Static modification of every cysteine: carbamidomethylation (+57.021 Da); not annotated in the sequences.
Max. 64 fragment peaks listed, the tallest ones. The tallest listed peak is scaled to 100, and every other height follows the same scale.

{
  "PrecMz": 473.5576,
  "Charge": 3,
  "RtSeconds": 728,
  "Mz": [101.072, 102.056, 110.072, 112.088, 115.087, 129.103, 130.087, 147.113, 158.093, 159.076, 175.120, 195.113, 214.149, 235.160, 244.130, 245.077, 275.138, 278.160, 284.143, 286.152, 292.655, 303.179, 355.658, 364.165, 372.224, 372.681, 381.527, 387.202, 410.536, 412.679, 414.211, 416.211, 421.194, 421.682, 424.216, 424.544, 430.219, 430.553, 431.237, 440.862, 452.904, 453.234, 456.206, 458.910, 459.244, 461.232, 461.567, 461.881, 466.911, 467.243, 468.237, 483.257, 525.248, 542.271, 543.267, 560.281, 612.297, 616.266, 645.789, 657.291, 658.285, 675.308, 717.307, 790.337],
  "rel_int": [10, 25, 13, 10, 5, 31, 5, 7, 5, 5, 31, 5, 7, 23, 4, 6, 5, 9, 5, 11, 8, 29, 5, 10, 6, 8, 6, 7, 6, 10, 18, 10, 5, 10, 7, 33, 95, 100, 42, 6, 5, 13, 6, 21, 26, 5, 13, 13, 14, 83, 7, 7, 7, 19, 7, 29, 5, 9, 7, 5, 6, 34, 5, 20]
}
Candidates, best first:
- KKDQEDDEQQR (confident, 99%)
Modified residues: none; Formula: C55H91N19O25; Calculated monoisotopic mass: 1417.6433 Da; Precursor mass error: +5.4 ppm; Explained intensity: 37%; Cleavages seen: 9 of 10; Measured neutral mass: 1417.651 Da
Assigned peaks:
- imm. Q, 101.072
- imm. E, 102.056
- imm. R-NH3, 112.088
- b2++, 129.103
- y1-NH3, 158.093
- y1, 175.120
- y2-NH3, 286.152
- y2, 303.179
- b6-NH3++, 364.165
- b3, 372.224
- b6++, 372.681
- y3-NH3, 414.211
- b7-NH3++, 421.682
- y3, 431.237
- b4-NH3, 483.257
- y4-H2O, 542.271
- y4, 560.281
- b5-NH3, 612.297
- y10++, 645.789
- y5-H2O, 657.291
- y5-NH3, 658.285
- y5, 675.308
- y6, 790.337

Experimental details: This sample is of Homo sapiens origin. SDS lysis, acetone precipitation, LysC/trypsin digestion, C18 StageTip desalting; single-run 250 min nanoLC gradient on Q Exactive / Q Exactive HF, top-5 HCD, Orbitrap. Sample details: material: cell line; strain: A2780. Digest: trypsin. Fragmentation = HCD.